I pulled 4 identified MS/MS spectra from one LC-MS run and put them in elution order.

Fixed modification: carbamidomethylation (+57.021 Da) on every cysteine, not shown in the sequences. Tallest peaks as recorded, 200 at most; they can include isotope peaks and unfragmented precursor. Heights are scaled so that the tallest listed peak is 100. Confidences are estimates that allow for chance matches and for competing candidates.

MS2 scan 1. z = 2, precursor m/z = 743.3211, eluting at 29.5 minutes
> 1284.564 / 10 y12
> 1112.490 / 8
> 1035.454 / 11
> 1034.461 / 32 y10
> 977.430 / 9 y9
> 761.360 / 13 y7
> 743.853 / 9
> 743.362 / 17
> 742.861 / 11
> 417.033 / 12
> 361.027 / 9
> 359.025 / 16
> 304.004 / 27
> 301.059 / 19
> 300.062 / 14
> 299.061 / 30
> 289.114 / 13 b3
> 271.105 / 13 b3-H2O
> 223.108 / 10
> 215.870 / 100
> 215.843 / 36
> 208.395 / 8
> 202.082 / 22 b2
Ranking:
  SNSYGSEEDGVDVK 90%

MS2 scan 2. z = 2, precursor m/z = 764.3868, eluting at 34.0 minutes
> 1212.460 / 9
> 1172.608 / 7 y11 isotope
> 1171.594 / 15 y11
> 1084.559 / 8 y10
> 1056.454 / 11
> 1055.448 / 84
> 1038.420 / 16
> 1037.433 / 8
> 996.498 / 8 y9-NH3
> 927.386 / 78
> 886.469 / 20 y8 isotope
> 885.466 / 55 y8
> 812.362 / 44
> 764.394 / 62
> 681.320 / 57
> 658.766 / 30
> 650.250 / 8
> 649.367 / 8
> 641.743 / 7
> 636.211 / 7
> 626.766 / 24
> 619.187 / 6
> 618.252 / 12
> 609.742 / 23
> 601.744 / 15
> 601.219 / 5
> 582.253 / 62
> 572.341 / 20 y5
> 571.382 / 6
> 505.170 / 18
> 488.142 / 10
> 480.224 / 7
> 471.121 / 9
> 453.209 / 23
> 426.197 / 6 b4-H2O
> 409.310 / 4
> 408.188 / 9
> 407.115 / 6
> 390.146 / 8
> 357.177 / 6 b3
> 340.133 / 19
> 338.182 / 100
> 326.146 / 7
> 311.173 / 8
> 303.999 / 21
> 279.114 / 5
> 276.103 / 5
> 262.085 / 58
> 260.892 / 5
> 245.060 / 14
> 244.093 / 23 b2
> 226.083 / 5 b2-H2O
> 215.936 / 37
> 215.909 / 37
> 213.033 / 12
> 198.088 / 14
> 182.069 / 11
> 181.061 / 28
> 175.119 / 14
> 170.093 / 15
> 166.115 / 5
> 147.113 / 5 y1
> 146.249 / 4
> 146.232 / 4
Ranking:
  ENISAQPSEPSIQK 90%

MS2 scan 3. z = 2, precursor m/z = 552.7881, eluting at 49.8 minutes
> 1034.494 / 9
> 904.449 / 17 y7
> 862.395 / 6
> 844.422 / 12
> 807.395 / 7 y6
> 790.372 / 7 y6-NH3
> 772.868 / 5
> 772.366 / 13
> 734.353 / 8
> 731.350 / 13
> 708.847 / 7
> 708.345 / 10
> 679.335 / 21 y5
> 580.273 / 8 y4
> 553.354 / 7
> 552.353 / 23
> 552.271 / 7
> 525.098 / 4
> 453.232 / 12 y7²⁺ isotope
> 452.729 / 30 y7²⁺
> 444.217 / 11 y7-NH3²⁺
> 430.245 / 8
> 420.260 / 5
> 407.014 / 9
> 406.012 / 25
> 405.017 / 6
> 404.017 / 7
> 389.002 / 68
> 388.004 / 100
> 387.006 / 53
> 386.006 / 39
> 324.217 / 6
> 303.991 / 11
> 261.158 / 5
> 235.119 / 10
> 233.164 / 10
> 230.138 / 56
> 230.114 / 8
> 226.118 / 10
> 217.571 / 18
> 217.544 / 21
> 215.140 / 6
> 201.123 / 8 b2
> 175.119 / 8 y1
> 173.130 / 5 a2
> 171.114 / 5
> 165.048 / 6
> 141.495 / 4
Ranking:
  ISPQVFEER 99%

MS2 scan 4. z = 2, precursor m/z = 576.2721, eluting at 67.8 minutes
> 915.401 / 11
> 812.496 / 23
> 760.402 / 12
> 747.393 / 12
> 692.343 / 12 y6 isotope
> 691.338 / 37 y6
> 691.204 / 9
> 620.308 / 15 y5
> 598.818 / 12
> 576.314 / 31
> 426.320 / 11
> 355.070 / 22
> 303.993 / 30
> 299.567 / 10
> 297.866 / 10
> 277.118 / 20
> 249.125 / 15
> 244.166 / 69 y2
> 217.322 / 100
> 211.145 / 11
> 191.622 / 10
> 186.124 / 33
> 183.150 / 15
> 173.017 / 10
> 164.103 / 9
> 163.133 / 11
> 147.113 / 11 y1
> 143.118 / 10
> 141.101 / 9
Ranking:
  [Gln->pyro-Glu]-QTTFANFDPK 90%

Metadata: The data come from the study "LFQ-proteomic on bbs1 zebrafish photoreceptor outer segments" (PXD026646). The biological material was derived from Danio rerio. Experimental condition: material: photoreceptor outer segments (retina); genotype: bbs1 knockout; time: adult, 5 months; extract: sucrose gradient enriched outer segments. The protein sample was treated with trypsin for digestion. MS instrument: Q Exactive HF | fragmentation: HCD.